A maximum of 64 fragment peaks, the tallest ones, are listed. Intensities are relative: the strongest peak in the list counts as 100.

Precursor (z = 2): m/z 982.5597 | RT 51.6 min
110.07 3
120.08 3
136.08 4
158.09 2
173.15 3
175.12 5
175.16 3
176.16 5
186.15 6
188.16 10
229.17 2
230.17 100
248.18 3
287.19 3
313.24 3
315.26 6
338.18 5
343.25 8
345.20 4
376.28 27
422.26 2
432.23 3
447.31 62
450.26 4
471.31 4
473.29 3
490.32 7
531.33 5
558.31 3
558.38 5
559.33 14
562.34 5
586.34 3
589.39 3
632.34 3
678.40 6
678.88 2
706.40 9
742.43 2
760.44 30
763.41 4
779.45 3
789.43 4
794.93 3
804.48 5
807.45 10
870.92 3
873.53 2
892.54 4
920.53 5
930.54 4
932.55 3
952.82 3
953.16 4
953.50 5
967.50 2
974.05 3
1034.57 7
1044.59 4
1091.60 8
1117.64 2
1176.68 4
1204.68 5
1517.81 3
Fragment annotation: y1 +K[TMT6plex] 376.28 | y2 +A 447.31 | y3 +D 562.34 | y5 +PT 760.44 | y6 +L 873.53 | y7 +G 930.54 | y8 +N 1044.59 | b2 +[TMT6plex]-TK[Succinyl] 559.33 | b3 +F 706.40 | b4 +T 807.45 | b5 +I 920.53 | b6 +N 1034.57 | b7 +G 1091.60 | b8 +L 1204.68 | b11 +PTD 1517.81 | b12(2+) +A 794.93 | y5-H2O 742.43 | b4-H2O 789.43 | a2 531.33 | a3 678.40 | a4 779.45 | a5 892.54 | a8 1176.68 | prec-NH3(2+) 974.05 | imm F 120.08 | tag ion 230.17
Top hit: [TMT6plex]-TK[Succinyl]FTINGLPTDAK[TMT6plex]
Conf.: fairly confident, 90%
Modifications: a TMT 6/10/11-plex tag on the N-terminus, succinylation on K2 and a TMT 6/10/11-plex tag on K13 | Formula: C83[13C]8H148N18[15N]2O27 | Monoisotopic mass: 1963.1032 Da | Precursor error: +0.8 ppm | Protein match: Myosin-binding protein C, slow-type (Mybpc1, A0A571BEN1) | Residues: 762-774 | Precursor neutral mass: 1963.105 Da

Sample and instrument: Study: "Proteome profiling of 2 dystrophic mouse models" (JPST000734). The sample comes from Mus musculus. Conditions of this sample: strain: C57BL/6 background; material: tibialis anterior muscle; health: mixed: healthy and Duchenne muscular dystrophy models; time: 16 weeks of age; multiplexed genotypes: wild type, mdx, mdx52 (3 mice each); fraction: IEF fraction 39. Proteins were digested with trypsin. Peptides were fragmented with HCD and the spectra were recorded on Q Exactive.